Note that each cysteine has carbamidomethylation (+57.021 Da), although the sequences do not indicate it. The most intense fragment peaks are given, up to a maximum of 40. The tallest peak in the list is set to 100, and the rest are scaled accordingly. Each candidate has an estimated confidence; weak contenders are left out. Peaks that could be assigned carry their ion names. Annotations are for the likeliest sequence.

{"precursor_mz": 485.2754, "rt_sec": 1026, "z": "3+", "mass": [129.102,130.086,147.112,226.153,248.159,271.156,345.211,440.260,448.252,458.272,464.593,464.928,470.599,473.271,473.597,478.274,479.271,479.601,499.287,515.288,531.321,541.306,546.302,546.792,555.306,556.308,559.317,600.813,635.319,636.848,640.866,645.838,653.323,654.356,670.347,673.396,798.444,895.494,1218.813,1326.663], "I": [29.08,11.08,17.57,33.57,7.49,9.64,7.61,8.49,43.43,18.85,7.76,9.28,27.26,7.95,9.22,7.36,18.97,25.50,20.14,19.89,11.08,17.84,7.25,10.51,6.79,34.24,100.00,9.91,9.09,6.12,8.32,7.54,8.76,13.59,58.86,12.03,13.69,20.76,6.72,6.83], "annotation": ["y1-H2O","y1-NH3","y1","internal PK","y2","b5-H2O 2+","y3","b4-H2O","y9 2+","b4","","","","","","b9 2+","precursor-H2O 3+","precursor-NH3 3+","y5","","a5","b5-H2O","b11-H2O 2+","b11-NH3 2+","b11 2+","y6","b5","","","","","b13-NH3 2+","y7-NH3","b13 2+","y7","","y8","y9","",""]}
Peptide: RVTTTPKNGPGPTK
Reliability: 99%
Chemical formula: C62H108N20O20; Theoretical neutral mass: 1452.8049 Da; Precursor mass error: -0.3 ppm; Order not fixed by the main ion series: R1-T4, P10-G11

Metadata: Source species: Homo sapiens. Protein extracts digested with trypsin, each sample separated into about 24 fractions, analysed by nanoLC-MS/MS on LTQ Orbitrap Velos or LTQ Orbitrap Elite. The technique used to fragment the peptides was HCD.